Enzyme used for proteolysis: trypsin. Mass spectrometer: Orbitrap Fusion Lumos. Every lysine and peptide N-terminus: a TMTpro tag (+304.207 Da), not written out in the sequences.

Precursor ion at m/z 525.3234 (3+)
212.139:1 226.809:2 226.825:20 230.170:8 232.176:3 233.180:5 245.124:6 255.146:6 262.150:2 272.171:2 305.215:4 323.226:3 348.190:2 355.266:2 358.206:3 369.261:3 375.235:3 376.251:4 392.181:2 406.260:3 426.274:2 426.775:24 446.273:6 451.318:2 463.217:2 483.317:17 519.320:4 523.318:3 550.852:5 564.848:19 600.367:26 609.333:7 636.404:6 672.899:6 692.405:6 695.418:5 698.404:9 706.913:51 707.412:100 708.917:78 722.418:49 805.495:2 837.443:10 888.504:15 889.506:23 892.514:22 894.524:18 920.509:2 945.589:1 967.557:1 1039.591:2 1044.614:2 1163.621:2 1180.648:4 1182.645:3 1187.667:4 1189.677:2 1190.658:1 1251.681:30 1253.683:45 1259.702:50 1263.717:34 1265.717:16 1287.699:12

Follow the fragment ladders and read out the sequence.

In neutral form, the 3+ precursor at m/z 525.3234 has a mass of 1572.948 Da.

y series (read from the C-terminus; start 19.018, water plus a proton):
y2 262.150: +243.132 = a gap, perhaps R + S
y3 375.235: +113.085 = L/I
y4 446.273: +71.038 = A
y5 609.333: +163.060 = Y
y6 722.418: +113.085 = L/I
y7 837.443: +115.025 = D
From the last y ion up to MH+: 736.51 = K(+304.21) with the terminal +304.21

Reading, N- to C-terminus: KDLYAL[243.132] (unresolved stretches are given as masses). L stands for leucine or isoleucine, which have the same mass.

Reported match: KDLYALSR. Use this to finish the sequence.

SR weighs 243.133, for the gap of 243.132.
Peptide mass: 1572.948 Da (calculated).

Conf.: 0.99
Fragment matches: 245.124: y2-NH3; 262.150: y2; 305.215: tag ion; 348.190: internal-LYA; 358.206: y3-NH3; 369.261: b1^2+; 375.235: y3; 392.181: internal-DLY; 426.775: b2^2+; 446.273: y4; 463.217: internal-DLYA; 483.317: b3^2+; 519.320: parent-H2O^3+; 564.848: b4^2+; 600.367: b5^2+; 609.333: y5; 722.418: y6; 837.443: y7